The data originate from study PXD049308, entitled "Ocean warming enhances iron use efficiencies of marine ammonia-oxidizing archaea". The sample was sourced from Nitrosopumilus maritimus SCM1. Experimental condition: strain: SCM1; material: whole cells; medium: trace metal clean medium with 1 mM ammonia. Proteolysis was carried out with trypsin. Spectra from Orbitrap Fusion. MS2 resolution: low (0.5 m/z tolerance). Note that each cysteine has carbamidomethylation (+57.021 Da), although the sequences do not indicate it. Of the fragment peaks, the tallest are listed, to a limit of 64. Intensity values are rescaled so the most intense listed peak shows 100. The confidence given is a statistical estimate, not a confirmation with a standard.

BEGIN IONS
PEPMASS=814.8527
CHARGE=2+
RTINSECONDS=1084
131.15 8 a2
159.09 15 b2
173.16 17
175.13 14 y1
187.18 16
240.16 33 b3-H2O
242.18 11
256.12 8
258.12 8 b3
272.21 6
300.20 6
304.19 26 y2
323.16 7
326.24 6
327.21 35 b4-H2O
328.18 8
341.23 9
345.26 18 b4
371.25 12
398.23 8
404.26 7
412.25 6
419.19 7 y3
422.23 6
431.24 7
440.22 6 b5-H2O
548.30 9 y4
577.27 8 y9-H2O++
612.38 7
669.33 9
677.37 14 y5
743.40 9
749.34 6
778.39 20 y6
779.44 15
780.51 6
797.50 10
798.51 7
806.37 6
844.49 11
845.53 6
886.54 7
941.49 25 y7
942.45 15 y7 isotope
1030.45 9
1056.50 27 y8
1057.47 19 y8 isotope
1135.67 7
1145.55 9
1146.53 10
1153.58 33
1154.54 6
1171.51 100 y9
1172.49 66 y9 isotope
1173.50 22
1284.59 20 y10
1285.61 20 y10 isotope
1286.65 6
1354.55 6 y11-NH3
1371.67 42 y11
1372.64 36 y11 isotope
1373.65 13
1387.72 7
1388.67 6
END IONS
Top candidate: ASVSIDDYTEEDER (very high)
Chemical formula: C66H101N17O31 | Theoretical neutral mass: 1627.6849 Da | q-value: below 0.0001 | From protein: PEFG-CTERM sorting domain-containing protein (Nmar_1684, A9A2Q3) | Species: Nitrosopumilus maritimus | Neutral mass: 1627.691 Da | Residues whose order the peaks leave open: A1-S2